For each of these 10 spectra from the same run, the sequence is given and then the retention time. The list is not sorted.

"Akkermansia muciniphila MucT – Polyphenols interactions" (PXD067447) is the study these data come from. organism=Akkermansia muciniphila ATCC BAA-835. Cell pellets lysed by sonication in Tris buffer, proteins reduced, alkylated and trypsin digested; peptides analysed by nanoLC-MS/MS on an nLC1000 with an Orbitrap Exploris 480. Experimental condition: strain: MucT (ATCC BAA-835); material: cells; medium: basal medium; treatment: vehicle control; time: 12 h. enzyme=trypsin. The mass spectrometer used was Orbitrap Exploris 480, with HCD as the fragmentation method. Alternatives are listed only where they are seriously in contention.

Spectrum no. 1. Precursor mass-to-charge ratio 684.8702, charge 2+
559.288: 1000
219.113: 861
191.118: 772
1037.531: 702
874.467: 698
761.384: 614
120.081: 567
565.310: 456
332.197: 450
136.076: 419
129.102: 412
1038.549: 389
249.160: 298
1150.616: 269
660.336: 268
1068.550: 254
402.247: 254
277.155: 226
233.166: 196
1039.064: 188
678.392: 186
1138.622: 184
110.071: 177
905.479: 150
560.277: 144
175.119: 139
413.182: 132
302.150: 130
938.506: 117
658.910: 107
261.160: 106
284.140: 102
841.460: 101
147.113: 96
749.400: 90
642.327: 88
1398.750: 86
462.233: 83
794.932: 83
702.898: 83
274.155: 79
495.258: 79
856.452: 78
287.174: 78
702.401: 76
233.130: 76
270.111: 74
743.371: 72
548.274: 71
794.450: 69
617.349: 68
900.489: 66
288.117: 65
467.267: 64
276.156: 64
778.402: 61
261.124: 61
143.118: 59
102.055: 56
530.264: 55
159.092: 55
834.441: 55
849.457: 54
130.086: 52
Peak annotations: E immonium 102.055; F immonium 120.081; y1-H2O 129.102; y1-NH3 130.086; Y immonium 136.076; y1 147.113; W immonium 159.092; a2 191.118; b2 219.113; int LY-CO 249.160; y2 276.156; int LY 277.155; int PW 284.140; b3 332.197; int PWE 413.182; y3 462.233; a4 467.267; b4 495.258; y4 559.288; y5-H2O 642.327; y5 660.336; y6-H2O 743.371; y6 761.384; y7-H2O 856.452; y7 874.467; y8 1037.531; y9 1150.616
Candidate: AFLYLTTPWEK, 0.90
Probably mixed in: LFGTEIPNEKRIEASLPYIYGIGR (4+), giving y1 175.119; b2 261.160; y4 402.247; b5 548.274; y5 565.310; y6 678.392; y7 841.460; y8 938.506; y10 1138.622
RT: 41.4 min

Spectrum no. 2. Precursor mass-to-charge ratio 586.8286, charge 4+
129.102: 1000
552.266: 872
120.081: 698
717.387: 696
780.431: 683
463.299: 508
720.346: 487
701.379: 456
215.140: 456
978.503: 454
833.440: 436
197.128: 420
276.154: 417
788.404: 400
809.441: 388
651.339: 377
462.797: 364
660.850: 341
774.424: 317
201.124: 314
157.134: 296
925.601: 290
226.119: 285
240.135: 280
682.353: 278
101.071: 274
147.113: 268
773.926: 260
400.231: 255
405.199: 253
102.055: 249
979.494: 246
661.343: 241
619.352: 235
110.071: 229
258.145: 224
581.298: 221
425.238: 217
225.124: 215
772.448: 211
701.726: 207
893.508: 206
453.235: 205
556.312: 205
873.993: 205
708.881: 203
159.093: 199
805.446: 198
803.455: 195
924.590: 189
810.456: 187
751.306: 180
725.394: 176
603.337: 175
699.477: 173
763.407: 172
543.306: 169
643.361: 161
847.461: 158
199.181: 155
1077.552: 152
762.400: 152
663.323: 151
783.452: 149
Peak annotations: Q immonium 101.071; a1 102.055; F immonium 120.081; y1-H2O 129.102; y1 147.113; a2 215.140; b2-H2O 225.124; y2-H2O 258.145; y2 276.154; y3 405.199; b4-H2O 453.235; y4 552.266; b5-H2O 581.298; y10++ 603.337; y5 651.339; y11++ 660.850; y18+++ 701.379; y12-NH3++ 708.881; y12++ 717.387; y13++ 773.926; y13++ M+1 774.424; b7-H2O 780.431; b14++ 783.452; y14++ 809.441; b15++ 847.461; b8-H2O 893.508; y8 978.503; y9 1077.552
Candidate: ELDIQKAIIDKVAQQVFEEK, 0.99
RT: 47.6 min

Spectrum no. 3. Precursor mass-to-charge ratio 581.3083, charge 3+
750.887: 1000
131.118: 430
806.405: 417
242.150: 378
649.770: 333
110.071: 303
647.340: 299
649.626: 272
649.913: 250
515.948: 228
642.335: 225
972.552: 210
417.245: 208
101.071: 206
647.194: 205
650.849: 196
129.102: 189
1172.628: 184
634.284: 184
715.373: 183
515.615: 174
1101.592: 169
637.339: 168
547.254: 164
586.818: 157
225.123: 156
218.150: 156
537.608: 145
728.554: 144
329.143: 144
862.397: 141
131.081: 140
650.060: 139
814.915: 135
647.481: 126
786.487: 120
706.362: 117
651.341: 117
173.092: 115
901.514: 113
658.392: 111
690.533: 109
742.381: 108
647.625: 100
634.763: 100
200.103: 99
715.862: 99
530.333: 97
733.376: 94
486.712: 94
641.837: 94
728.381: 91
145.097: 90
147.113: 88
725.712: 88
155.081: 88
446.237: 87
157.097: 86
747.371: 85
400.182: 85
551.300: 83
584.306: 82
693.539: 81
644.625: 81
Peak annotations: Q immonium 101.071; y1-H2O 129.102; y1 147.113; int QA 200.103; y2 218.150; b2-NH3 225.123; b2 242.150; int QAE 329.143; int AEQA 400.182; y4 417.245; y5 530.333; y10++ 551.300; y11++ 586.818; y12-H2O++ 641.837; y12-NH3++ 642.335; y12++ 650.849; y6 658.392; y13-H2O++ 706.362; y13++ 715.373; y14-NH3++ 742.381; y14++ 750.887; y7 786.487; y15-NH3++ 806.405; y15++ 814.915; y8 901.514; y9 972.552; y10 1101.592; y11 1172.628
Candidate: LQAEQAEADKQIAQAK, 0.99
Probably mixed in: TAQDISPMDGK (2+), giving b2 173.092; y5 547.254; y6 634.284; y7 747.371; y8 862.397
RT: 14.1 min

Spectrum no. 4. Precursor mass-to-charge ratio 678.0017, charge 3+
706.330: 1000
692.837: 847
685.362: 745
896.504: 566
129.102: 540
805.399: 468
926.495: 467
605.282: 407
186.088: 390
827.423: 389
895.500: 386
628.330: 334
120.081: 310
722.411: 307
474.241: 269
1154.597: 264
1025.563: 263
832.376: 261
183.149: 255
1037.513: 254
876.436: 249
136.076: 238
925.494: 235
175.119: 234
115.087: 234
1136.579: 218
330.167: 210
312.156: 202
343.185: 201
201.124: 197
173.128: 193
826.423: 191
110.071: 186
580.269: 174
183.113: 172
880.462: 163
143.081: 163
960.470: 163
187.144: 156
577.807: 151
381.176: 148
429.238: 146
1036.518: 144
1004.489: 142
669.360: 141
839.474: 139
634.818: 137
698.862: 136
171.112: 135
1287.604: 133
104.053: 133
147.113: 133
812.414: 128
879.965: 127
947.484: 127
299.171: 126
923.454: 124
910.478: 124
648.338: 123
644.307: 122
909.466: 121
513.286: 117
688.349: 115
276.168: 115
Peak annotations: M immonium 104.053; F immonium 120.081; y1 175.119; b2 186.088; b3 299.171; int PPAD 381.176; y4 474.241; y5 605.282; y13++ 644.307; b6 648.338; y14++ 692.837; y6 706.330; y7 805.399; y8 876.436; y10 1004.489; y13 1287.604
Candidate: ANLTFTPPADGAAVTMQNGR, 0.99
RT: 29.4 min

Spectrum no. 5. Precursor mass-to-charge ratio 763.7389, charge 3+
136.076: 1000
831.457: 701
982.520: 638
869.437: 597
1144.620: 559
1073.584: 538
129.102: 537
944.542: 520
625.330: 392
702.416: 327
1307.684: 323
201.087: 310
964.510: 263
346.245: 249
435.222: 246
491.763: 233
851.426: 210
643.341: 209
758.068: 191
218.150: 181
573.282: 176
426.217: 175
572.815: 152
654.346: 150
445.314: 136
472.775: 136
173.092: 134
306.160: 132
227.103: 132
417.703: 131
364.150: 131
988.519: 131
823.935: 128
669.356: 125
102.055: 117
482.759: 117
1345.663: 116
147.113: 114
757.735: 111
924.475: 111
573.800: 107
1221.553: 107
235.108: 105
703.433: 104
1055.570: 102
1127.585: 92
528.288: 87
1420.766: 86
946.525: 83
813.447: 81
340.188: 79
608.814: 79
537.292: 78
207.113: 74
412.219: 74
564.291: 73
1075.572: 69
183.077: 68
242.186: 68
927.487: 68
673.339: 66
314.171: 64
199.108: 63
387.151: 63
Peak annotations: a1 102.055; y1-H2O 129.102; Y immonium 136.076; y1 147.113; a2 173.092; b2-H2O 183.077; int PE-CO 199.108; b2 201.087; int YA-CO 207.113; y2 218.150; int PE 227.103; int YA 235.108; int LK 242.186; b3 314.171; int PEL 340.188; y3 346.245; int YAE 364.150; int EEQ 387.151; b8-H2O++ 426.217; b8++ 435.222; y4 445.314; y8++ 472.775; b9-H2O++ 482.759; b9++ 491.763; y9-H2O++ 528.288; y9++ 537.292; b10-H2O++ 564.291; y10++ 572.815; b11++ 608.814; b6-H2O 625.330; b6 643.341; y11++ 654.346; b12++ 673.339; y6 702.416; p-H2O+++ 757.735; p-NH3+++ 758.068; y7-H2O 813.447; y14++ 823.935; y7 831.457; b8-H2O 851.426; b8 869.437; y16++ 924.475; y8 944.542; b9-H2O 964.510; b9 982.520; y17++ 988.519; y9-H2O 1055.570; y9 1073.584; y10 1144.620; y11 1307.684; b12 1345.663; y12 1420.766
Candidate: EALKSNPELYAEIEEQVKAK, 0.99
RT: 30.0 min

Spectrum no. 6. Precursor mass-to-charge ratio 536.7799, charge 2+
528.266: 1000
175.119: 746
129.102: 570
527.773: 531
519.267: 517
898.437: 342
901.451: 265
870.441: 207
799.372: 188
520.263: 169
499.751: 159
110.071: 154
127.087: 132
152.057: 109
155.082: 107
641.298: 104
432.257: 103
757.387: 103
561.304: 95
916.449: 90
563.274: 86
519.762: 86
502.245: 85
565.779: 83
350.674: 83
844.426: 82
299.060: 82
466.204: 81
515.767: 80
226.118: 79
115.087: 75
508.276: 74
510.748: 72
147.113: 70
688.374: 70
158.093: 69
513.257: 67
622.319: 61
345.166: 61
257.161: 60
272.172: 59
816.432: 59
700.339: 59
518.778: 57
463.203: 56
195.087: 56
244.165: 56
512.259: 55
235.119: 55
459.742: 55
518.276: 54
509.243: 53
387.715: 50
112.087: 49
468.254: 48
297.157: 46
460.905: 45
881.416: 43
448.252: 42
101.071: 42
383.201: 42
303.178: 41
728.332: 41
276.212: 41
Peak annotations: R-NH3 immonium 112.087; a2 127.087; b2 155.082; y1-NH3 158.093; y1 175.119; y2-NH3 257.161; y7++ 387.715; y4 432.257; y9++ 459.742; y10-NH3++ 499.751; b6 512.259; p-H2O++ 527.773; p-NH3++ 528.266; y5 561.304; b7 641.298; a8 700.339; b8 728.332; b9 799.372; y8-NH3 844.426; a10 870.441; b10-NH3 881.416; b10 898.437; y9-NH3 901.451
Candidate: GPGSGRESAVR, 0.99
RT: 7.1 min

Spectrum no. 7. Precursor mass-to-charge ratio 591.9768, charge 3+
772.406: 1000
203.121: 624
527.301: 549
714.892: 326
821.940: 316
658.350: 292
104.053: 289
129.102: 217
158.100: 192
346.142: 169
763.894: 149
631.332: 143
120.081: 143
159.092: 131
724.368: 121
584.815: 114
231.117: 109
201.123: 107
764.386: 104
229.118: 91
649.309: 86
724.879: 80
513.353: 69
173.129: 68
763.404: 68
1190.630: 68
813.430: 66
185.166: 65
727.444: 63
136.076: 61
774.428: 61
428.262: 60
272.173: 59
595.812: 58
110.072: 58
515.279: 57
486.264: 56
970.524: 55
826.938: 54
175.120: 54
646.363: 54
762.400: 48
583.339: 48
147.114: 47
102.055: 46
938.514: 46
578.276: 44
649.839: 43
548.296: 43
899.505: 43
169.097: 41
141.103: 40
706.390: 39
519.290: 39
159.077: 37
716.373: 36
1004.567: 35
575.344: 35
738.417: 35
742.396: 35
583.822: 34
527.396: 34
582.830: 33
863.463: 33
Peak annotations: E immonium 102.055; M immonium 104.053; H immonium 110.072; F immonium 120.081; y1 175.120; int DI-CO 201.123; a2 203.121; int DI 229.118; b2 231.117; y2 272.173; b3 346.142; y8++ 527.301; y13+++ 548.296; y4 575.344; y9++ 584.815; y10-NH3++ 649.839; y10++ 658.350; y11++ 714.892; y12-H2O++ 763.404; y12-NH3++ 763.894; y12++ 772.406; y13-NH3++ 813.430; y13++ 821.940; y7-NH3 899.505
Candidate: MVDIFDHVLERFPR, 0.99
RT: 39.6 min

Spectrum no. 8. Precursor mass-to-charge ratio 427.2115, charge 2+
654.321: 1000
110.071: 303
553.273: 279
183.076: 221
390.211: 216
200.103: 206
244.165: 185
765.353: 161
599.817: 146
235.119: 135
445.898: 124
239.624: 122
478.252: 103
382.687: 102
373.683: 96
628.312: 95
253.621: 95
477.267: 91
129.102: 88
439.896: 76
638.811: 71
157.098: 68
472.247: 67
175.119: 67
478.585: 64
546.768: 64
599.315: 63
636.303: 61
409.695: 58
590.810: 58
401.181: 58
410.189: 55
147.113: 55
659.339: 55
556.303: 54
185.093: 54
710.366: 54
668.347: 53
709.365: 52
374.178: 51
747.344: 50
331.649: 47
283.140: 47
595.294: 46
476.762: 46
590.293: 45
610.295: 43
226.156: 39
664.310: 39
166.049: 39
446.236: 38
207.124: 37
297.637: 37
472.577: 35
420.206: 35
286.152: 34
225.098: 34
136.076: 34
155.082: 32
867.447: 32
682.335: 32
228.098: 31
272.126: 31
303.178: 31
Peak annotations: Y immonium 136.076; y1 175.119; b2-NH3 183.076; b2 200.103; b3-H2O 283.140; y2-NH3 286.152; y2 303.178; y6-H2O++ 382.687; y3 390.211; y4 553.273; y5-H2O 636.303; y5 654.321; y6-NH3 765.353
Candidate: AQTYSQR, 0.99
RT: 7.4 min

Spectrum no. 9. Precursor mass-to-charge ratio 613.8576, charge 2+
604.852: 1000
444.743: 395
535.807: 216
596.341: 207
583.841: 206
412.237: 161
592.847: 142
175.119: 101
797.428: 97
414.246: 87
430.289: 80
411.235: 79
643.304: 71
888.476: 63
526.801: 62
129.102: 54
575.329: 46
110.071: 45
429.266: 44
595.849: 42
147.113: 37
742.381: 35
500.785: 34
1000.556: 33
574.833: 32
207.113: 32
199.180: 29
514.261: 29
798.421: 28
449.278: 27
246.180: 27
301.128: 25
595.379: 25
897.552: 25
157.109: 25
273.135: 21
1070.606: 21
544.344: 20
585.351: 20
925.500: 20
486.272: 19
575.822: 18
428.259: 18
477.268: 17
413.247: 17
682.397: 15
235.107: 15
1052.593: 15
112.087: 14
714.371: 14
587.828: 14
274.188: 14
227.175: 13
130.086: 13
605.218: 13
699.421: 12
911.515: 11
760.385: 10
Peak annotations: R-NH3 immonium 112.087; y1-H2O 157.109; y1 175.119; int IL-CO 199.180; int IL 227.175; y2 274.188; y3 430.289; b8++ 477.268; b9++ 526.801; y9++ 535.807; p-H2O++ 604.852; b6 682.397; b7 797.428; b9 1052.593; y9 1070.606
Candidate: RILNANDRVR, 0.99
RT: 9.1 min

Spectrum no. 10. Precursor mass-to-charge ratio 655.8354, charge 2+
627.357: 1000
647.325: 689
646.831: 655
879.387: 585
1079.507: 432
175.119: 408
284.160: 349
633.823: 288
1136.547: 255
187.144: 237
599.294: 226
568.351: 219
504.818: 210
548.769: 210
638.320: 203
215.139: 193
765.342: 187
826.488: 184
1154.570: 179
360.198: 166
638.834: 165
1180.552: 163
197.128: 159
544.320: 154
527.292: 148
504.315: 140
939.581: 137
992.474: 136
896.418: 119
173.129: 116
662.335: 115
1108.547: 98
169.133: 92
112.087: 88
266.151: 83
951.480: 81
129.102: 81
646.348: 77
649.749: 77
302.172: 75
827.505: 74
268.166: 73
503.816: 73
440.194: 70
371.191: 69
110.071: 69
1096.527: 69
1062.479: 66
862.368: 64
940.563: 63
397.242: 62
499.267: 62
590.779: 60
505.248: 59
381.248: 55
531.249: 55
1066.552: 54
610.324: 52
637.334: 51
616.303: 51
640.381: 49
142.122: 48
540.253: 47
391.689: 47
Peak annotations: R-NH3 immonium 112.087; y1 175.119; a2 187.144; b2-H2O 197.128; b2 215.139; b3-H2O 284.160; b3 302.172; y3 360.198; y6++ 391.689; b4-H2O 397.242; y7-NH3++ 440.194; y4-NH3 499.267; y8++ 505.248; y9-NH3++ 540.253; y9++ 548.769; y10-NH3++ 590.779; y10++ 599.294; p-H2O++ 646.831; p-NH3++ 647.325; y5-NH3 662.335; y6-NH3 765.342; y7-NH3 879.387; y7 896.418; b8 951.480; y8-NH3 992.474; y9-NH3 1079.507; y9 1096.527; b10 1136.547; y10-NH3 1180.552
Candidate: LTSINCYRGQR, 0.99
RT: 15.0 min